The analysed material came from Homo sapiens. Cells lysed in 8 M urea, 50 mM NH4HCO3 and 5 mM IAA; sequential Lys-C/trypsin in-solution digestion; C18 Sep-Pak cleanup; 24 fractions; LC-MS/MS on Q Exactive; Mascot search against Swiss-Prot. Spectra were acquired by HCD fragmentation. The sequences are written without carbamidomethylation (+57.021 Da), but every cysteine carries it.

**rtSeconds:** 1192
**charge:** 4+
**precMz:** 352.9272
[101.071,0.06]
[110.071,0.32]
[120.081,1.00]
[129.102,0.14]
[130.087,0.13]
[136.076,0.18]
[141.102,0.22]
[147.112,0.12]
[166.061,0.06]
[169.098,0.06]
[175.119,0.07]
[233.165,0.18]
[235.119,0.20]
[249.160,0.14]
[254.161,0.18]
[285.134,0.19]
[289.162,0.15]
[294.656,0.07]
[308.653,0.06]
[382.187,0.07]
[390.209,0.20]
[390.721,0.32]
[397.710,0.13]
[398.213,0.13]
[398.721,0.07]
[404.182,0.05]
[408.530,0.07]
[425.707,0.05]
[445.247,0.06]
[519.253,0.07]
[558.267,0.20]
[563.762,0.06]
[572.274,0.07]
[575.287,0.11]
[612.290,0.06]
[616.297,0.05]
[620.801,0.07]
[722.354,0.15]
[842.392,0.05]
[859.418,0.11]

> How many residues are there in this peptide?
The peptide is 12 residues long.

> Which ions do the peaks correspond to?
175.119 y_1 +R | 289.162 y_2 +N | 390.209 y_3 +T | 575.287 y_5 +GQ | 722.354 y_6 +F | 859.418 y_7 +H | 572.274 y_9^2 +HF | 620.801 y_10^2 +P | 169.098 b_2 +AP | 558.267 y_5-17 | 842.392 y_7-17 | 563.762 y_9-17^2 | 612.290 y_10-17^2 | 141.102 a_2 | 235.119 int PH | 285.134 int HF | 382.187 int PHF | 616.297 int PPHFH | 101.071 imm Q | 110.071 imm H | 120.081 imm F

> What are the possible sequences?
APPHFHFGQTNR
Confidence: firm

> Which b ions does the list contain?
b2.